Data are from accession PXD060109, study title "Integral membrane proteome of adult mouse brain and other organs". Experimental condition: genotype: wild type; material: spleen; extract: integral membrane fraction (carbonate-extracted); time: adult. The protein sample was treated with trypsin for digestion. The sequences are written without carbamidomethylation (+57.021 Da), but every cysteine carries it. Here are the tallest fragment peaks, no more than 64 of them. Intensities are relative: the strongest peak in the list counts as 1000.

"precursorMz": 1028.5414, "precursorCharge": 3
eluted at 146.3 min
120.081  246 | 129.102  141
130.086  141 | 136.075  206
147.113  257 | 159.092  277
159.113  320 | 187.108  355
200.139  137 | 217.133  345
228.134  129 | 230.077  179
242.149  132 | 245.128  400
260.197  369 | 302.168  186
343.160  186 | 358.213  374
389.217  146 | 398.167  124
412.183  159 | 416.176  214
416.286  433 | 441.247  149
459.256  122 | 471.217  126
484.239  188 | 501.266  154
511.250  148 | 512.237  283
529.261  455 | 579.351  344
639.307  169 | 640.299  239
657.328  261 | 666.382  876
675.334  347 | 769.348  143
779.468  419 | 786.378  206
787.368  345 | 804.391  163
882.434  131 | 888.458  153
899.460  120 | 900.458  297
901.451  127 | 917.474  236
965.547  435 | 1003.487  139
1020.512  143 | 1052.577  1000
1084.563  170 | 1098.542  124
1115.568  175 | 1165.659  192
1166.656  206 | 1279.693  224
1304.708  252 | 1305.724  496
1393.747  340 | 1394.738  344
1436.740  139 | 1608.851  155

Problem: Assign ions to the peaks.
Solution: y1 at 147.113 | y2 at 260.197 | y4 at 416.286 | y5 at 579.351 | y6 at 666.382 | y7 at 779.468 | y8 at 965.547 | y9 at 1052.577 | y10 at 1165.659 | y11 at 1279.693 | y12 at 1393.747 | b2 at 187.108 | b4 at 416.176 | b5 at 529.261 | b6 at 657.328 | b7 at 804.391 | b8 at 917.474 | y1-18 at 129.102 | y1-17 at 130.086 | b4-18 at 398.167 | b5-18 at 511.250 | b5-17 at 512.237 | b6-18 at 639.307 | b6-17 at 640.299 | b7-18 at 786.378 | b7-17 at 787.368 | b8-18 at 899.460 | a2 at 159.113 | a5 at 501.266 | internal-NI-28 at 200.139 | internal-PF-28 at 217.133 | internal-NI at 228.134 | internal-DN at 230.077 | internal-IQ at 242.149 | internal-PF at 245.128 | internal-DNI at 343.160 | internal-FLP at 358.213 | internal-IQF at 389.217 | internal-VNNL at 441.247 | internal-PFLT at 459.256 | internal-DNIQ at 471.217 | internal-PFLTTD at 675.334 | imm(F) at 120.081 | imm(Y) at 136.075 | imm(W) at 159.092 | y10+i at 1166.656 | y12+i at 1394.738

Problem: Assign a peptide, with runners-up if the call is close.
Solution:
1. SVDNIQFLPFLTTDVNNLSWLSYGVLK (very strong)

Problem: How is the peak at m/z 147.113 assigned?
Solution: The peak at m/z 147.113 is assigned to y1, which represents the last residue (K), charge 1+.

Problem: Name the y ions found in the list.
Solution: y1, y2, y4, y5, y6, y7, y8, y9, y10, y11 and y12.

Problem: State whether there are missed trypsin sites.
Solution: No missed sites.